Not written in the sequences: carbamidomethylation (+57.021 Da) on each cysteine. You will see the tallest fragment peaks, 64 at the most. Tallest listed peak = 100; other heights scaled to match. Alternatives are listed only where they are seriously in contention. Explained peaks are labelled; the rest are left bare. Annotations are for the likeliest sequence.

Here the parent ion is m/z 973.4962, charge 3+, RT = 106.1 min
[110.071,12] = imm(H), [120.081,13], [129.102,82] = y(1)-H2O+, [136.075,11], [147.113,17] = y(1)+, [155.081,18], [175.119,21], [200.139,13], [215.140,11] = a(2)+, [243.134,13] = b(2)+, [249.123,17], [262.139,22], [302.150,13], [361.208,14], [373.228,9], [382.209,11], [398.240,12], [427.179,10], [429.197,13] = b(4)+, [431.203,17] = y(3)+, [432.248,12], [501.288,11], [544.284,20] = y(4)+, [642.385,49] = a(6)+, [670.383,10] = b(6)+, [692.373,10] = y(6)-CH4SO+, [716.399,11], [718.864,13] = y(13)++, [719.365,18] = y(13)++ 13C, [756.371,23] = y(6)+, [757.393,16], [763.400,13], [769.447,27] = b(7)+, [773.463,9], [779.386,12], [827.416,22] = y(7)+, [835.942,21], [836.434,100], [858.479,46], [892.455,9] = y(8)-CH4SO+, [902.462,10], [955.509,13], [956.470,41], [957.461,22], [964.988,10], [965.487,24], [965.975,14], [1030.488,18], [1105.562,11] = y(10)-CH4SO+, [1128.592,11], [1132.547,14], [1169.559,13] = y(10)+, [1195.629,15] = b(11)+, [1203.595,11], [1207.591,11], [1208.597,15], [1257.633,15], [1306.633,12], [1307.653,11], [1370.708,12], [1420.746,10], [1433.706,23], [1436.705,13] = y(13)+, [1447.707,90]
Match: LEGEIKVPDVDISSPGINVEAPDIHM[Oxidation]K
Conf.: 0.90
Lower-ranked matches: none
PTMs: oxidation on M26; Monoisotopic mass: 2917.4743 Da; Intensity explained: 34%; Backbone bonds with an ion: 12 of 26; Protein's organism: Mus musculus; Observed mass: 2917.467 Da
Probable co-eluting peptide: MKLQPFATEADVEEALR/2 at m/z 974.49, with y(1)+ 175.119, b(3)+ 373.228, b(4)+ 501.288, y(8)+ 902.462, y(10)+ 1132.547, y(13)+ 1447.707

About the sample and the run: The sample was sourced from Mus musculus. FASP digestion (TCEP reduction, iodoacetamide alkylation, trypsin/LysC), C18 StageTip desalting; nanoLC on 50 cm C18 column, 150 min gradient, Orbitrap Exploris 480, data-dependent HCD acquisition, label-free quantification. The enzyme used for digestion was trypsin. The instrument in this experiment was Orbitrap Exploris 480; ions were fragmented by HCD.